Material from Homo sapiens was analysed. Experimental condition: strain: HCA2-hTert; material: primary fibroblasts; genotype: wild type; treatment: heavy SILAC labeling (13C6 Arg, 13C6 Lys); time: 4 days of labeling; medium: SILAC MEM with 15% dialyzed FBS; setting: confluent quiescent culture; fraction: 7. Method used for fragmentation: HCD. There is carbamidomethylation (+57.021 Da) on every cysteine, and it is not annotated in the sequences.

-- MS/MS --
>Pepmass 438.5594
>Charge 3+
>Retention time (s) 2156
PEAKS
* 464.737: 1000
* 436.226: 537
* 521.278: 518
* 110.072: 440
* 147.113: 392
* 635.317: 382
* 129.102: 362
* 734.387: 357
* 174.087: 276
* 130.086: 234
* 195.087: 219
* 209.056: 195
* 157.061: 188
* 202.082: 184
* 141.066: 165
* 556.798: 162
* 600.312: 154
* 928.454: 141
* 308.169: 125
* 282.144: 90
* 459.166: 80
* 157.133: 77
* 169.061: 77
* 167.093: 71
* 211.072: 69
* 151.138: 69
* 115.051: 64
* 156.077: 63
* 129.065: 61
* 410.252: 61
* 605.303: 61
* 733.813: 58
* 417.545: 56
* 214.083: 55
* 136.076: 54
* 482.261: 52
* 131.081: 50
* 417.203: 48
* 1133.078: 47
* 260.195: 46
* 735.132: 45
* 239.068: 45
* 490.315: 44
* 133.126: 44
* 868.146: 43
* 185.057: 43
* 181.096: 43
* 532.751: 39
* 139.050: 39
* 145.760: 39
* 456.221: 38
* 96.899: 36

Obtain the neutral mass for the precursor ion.
1312.656 Da; that is (m/z − 1.00728) times 3.

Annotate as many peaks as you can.
y1 +K 147.113; y2 +I 260.195; y4 +CT 521.278; y5 +N 635.317; y6 +V 734.387; y7(2+) +H 436.226; y8(2+) +G 464.737; y10(2+) +AL 556.798; y11(2+) +S 600.312; b2 +NS 202.082; y1-18 129.102; y1-17 130.086; y8-17(2+) 456.221; b2-17 185.057; a2 174.087; int(GH-28) 167.093; int(GH) 195.087; int(LGH) 308.169; immonium H 110.072

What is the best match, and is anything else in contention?
NSALGHVNCTIK
Chance of being right: 99%

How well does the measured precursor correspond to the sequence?
A theoretical m/z of 438.5592 puts the error at +0.5 ppm.

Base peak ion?
At m/z 464.737: y8(2+), corresponding to the last 8 residues (GHVNCTIK), charge 2+.

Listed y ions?
y1, y2, y4, y5, y6, y7, y8, y10 and y11.

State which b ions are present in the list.
b2.